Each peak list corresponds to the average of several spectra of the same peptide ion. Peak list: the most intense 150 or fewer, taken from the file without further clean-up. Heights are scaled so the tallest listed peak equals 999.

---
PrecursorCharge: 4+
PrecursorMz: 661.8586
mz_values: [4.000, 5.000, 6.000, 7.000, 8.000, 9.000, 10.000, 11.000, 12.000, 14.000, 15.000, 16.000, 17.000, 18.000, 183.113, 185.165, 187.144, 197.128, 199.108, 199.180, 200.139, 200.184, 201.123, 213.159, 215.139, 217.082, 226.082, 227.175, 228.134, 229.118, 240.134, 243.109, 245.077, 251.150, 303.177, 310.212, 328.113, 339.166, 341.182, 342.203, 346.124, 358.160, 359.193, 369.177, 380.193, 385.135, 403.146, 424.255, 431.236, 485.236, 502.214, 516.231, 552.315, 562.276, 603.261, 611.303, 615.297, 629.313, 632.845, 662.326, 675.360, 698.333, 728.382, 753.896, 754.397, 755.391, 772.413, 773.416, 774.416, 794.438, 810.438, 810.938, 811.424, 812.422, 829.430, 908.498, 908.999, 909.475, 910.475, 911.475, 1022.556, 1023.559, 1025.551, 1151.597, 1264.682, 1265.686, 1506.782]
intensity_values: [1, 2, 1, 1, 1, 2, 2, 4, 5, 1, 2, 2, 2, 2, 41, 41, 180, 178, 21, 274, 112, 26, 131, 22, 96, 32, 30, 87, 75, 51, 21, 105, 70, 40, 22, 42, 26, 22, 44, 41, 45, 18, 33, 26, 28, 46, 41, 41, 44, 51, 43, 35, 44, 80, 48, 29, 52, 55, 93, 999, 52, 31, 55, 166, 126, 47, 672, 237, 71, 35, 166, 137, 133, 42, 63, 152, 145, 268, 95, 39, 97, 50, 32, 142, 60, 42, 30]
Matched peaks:
ion	m/z
y6	772.413
a2	199.180
y7	909.475
y6+i	773.416
internal PV	197.128
y12(2+)	753.896
y13(2+)	810.438
y15(2+)	908.498
y15(2+)+i	908.999
y9	1151.597
y13(2+)+i	810.938
b8-18	811.424
internal VT	201.123
y12(2+)+i	754.397
internal IN-28	200.139
internal NQ	243.109
y8	1022.556
y7+i	910.475
y10(2+)	632.845
b2	227.175
y4	562.276
internal IN	228.134
y6+2i	774.416
internal DE	245.077
b8	829.430
y10	1264.682
b6	629.313
b7	728.382
y5	675.360
internal ID	229.118
internal NQIE	485.236
y8+i	1023.559
y6-17	755.391
internal DET	346.124
internal PVINQ	552.315
y3	431.236
b8-18+i	812.422
y10+i	1265.686
internal PVI	310.212
b3	342.203
internal PVIN	424.255
internal VI-28	185.165
internal VT-18	183.113
internal DETG	403.146
internal LH	251.150
y7+2i	911.475
internal TGVT	359.193
b10	1025.551
internal DE-28	217.082
y12	1506.782
b6-18	611.303
internal ELH	380.193
internal DET-18	328.113
a2+i	200.184
internal VI	213.159
y2	303.177
internal TP	199.108
internal IDE	358.160
Candidate: LIDETGVTPVINQIELHPLMQQR
How sure: 99%
Other candidates: none close
Mods: none; Molecular formula: C116H194N32O36S; Explained intensity: 75%; Backbone bonds with an ion: 16 of 22; Source protein: Methylglyoxal reductase DkgA (dkgA, Q46857); Species: Escherichia coli

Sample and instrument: The sample was obtained from Escherichia coli. The fragments were produced by HCD.